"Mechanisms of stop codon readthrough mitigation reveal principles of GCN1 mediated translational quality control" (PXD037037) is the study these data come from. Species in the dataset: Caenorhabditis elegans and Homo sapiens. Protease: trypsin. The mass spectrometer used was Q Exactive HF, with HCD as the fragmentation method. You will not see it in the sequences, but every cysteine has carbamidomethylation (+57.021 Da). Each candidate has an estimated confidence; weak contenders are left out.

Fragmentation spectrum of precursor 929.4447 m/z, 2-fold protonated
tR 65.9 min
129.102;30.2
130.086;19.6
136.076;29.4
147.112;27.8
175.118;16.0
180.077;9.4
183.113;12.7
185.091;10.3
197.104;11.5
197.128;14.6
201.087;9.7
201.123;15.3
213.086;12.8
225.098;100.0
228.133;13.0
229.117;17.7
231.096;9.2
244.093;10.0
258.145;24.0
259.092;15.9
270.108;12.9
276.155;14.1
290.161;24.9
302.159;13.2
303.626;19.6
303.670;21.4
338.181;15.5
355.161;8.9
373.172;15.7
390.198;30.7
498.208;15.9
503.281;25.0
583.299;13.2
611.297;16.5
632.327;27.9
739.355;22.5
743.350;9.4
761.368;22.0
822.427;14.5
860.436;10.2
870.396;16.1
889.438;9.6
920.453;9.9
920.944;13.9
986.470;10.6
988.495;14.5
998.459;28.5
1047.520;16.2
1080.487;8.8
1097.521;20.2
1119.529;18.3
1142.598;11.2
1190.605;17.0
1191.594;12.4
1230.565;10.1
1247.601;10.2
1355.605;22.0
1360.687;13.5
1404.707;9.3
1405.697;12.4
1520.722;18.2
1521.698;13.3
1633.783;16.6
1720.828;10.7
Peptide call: HSLCLQMQVEELNEK
Probability correct: 99%
Modifications: only the fixed ones; Error: -0.7 ppm; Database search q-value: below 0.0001; Taxon: Homo sapiens
Matched peaks:
y1-H2O 129.102
y1-NH3 130.086
y1 147.112
internal SL-H2O 183.113
a2 197.104
internal SL 201.123
b2 225.098
internal QV 228.133
internal VE 229.117
internal EE-CO 231.096
internal NE 244.093
y2-H2O 258.145
internal EE 259.092
y2 276.155
b3 338.181
y3-NH3 373.172
y3 390.198
b4 498.208
y4 503.281
a5 583.299
b5 611.297
y5 632.327
b6 739.355
y6-H2O 743.350
y6 761.368
y7 860.436
b7 870.396
p-H2O^2+ 920.453
p-NH3^2+ 920.944
y8 988.495
b8 998.459
b9-NH3 1080.487
b9 1097.521
y9 1119.529
y10-NH3 1230.565
y10 1247.601
b11 1355.605
y11 1360.687
y12 1520.722
y13 1633.783
y14 1720.828